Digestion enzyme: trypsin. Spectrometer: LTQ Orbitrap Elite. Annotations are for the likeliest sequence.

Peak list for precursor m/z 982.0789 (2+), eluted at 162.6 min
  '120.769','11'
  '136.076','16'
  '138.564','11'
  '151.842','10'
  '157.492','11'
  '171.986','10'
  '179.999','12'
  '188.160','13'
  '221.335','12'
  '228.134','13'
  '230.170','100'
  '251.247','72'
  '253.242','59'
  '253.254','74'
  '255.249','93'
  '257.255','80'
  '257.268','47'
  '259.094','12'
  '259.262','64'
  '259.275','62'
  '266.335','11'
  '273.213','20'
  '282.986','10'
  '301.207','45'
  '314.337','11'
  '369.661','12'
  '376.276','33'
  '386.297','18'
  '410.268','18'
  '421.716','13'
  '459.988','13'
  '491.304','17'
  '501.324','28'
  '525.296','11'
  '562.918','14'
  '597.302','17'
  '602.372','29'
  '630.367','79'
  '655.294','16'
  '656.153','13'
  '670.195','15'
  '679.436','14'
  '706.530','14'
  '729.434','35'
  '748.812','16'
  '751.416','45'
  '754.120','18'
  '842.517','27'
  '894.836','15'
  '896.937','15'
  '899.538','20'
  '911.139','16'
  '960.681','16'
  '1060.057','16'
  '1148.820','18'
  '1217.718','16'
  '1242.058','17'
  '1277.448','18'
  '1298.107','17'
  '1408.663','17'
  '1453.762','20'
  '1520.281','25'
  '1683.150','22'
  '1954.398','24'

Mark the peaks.
376.276: y1 +K(tmt), 491.304: y2 +D, 751.416: y4 +PY, 301.207: b1 +(tmt)-A, 501.324: b3 +LS, 630.367: b4 +E, 729.434: b5 +V, 842.517: b6 +I, 899.538: b7 +G, 273.213: a1, 386.297: a2, 602.372: a4, 136.076: imm Y, 230.170: intact tag

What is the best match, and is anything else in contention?
(tmt)-ALSEVIGVTLPYDK(tmt) [confident]